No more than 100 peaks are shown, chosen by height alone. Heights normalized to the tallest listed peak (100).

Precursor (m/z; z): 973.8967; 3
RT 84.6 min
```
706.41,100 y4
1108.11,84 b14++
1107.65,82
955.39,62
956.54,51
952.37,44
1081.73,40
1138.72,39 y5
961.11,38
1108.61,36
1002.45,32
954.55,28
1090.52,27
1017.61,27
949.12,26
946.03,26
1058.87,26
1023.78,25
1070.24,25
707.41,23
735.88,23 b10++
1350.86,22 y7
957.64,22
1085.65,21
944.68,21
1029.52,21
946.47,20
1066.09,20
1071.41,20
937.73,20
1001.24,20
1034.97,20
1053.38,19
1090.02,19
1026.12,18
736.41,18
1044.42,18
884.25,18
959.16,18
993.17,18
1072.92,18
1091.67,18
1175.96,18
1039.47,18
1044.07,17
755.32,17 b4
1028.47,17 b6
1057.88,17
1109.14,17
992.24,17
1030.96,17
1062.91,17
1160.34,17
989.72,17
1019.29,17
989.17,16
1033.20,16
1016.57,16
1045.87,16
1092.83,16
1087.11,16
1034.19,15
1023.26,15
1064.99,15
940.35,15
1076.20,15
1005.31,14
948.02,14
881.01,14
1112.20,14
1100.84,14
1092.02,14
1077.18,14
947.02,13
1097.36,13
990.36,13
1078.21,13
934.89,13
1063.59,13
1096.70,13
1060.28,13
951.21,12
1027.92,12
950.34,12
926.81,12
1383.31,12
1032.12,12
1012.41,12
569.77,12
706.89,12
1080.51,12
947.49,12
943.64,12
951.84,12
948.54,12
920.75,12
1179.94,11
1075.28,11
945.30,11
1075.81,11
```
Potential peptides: {"[+304.2071]-AYTDC[+57.0215]LSQNLVVIK[+304.2071]PGTK[+304.2071]": 0.90}
Modified residues: a TMTpro tag on the N-terminus, carbamidomethylation on C5, a TMTpro tag on K14 and a TMTpro tag on K18
Chemical formula: C112[13C]21H222N26[15N]6O37S
Mass error: -1.3 ppm
Intensity explained: 14%
Bond coverage: 6 of 17
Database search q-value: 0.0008
Protein: Tumor necrosis factor receptor superfamily member 21 (TNFRSF21, G7MPI5)
Protein positions: 188-205
Species: Macaca mulatta
Residues the ladder does not order: A1-D4, C5-L6, S7-L10, V12-I13, P15-K18

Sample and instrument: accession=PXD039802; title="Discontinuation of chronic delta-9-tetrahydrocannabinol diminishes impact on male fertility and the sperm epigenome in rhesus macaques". The sample under study is from Macaca mulatta. Sample conditions: run type: fraction series; material: seminal fluid; mixed conditions: pre-THC, moderate THC, heavy THC and post-discontinuation samples plus pooled reference. The protease used was trypsin. The instrument used was Orbitrap Fusion. Fragment masses are of low resolution, good to about 0.5 m/z.